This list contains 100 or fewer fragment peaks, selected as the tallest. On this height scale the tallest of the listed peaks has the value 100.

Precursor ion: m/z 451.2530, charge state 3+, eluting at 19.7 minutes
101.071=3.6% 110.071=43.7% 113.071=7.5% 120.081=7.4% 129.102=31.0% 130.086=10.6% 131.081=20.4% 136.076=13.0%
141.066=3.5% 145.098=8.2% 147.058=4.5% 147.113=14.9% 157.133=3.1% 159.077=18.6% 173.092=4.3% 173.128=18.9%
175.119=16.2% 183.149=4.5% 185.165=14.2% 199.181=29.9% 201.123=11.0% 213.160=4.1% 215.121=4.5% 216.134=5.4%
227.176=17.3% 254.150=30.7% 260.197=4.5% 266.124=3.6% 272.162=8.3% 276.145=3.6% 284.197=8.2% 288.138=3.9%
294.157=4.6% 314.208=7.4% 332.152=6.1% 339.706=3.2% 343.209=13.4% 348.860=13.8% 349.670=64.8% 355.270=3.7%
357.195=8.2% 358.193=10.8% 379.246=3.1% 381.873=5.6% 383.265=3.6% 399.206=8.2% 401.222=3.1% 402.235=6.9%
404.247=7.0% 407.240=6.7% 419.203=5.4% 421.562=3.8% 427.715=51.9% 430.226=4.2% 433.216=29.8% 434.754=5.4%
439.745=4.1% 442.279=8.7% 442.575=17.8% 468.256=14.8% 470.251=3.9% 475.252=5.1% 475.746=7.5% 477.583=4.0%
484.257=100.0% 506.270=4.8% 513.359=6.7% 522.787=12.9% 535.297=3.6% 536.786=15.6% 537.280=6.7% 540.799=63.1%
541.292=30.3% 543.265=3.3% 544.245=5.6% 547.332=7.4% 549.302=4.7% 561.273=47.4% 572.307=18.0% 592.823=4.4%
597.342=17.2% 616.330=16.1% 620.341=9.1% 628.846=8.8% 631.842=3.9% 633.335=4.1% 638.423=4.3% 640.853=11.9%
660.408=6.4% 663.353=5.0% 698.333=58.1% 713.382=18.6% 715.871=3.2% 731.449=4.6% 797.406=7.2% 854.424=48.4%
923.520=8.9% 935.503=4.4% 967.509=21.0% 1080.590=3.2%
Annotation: 101.071: Q immonium | 110.071: H immonium | 131.081: a(2) | 141.066: b(2)-H2O | 159.077: b(2) | 173.128: internal-SL-CO | 175.119: y(1) | 199.181: internal-LL-CO | 201.123: internal-SL | 227.176: internal-LL | 254.150: b(3)-H2O | 266.124: internal-HQ | 272.162: b(3) | 284.197: internal-LLG | 294.157: internal-GVH | 314.208: internal-SLL | 349.670: y(6)(2+) | 383.265: internal-LLGV | 399.206: y(7)(2+) | 407.240: internal-LGVH | 419.203: y(8)-NH3(2+) | 427.715: y(8)(2+) | 433.216: y(4) | 475.252: y(9)-H2O(2+) | 475.746: y(9)-NH3(2+) | 484.257: y(9)(2+) | 540.799: y(10)(2+) | 543.265: y(5)-H2O | 544.245: y(5)-NH3 | 561.273: y(5) | 597.342: y(11)(2+) | 640.853: y(12)(2+) | 698.333: y(6) | 797.406: y(7) | 854.424: y(8) | 967.509: y(9) | 1080.590: y(10)
Possible identities:
#1 ASLLLGVHQGNSR	near certain
Modifications: none; Explained intensity: 61%; Bonds covered: 10 of 12; Organism: Akkermansia muciniphila; Neutral mass: 1350.737 Da
Probable co-eluting peptide: LVSKPLPPDLGSK, 3+, precursor 450.94. Ions: 147.113: y(1) | 213.160: b(2) | 616.330: y(6) | 638.423: b(6) | 713.382: y(7) | 923.520: y(9)

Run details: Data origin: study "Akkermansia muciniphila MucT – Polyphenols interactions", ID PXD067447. Species sampled: Akkermansia muciniphila ATCC BAA-835. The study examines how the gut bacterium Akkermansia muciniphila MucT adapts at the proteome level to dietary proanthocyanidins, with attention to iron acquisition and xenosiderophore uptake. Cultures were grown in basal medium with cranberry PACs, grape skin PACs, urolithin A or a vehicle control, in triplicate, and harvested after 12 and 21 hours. Sample conditions: strain: MucT (ATCC BAA-835); material: cells; medium: basal medium; treatment: vehicle control; time: 12 h. Digestion protease: trypsin. Data were collected with HCD fragmentation on Orbitrap Exploris 480.